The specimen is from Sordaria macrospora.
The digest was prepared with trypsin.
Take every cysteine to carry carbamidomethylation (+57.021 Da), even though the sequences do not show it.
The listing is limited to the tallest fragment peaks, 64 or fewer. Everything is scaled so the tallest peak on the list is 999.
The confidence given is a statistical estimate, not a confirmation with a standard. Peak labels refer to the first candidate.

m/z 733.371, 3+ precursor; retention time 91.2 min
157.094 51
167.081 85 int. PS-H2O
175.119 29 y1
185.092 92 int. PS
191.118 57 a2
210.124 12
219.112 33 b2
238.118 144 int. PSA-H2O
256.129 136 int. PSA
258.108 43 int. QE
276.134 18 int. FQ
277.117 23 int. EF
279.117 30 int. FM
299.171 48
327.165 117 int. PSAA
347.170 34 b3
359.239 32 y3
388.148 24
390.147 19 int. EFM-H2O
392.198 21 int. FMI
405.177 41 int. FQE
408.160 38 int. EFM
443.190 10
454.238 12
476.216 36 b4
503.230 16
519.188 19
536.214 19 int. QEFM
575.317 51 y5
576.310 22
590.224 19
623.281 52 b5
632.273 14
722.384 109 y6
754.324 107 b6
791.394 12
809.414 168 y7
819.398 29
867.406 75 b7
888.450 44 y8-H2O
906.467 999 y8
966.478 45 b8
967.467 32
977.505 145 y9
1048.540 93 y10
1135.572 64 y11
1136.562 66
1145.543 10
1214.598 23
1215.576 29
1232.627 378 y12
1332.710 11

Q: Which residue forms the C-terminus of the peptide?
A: It is arginine (R).

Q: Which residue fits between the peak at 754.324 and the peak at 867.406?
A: Gap of 113.082 observed, consistent with residue mass 113.084 for leucine or isoleucine (L/I).

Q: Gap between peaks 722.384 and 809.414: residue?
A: Observed difference: 87.030. Matching residue: serine (S). Residue mass: 87.032.

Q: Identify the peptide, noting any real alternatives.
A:
1. AFQEFMIVPSAAPSFSEALR	99%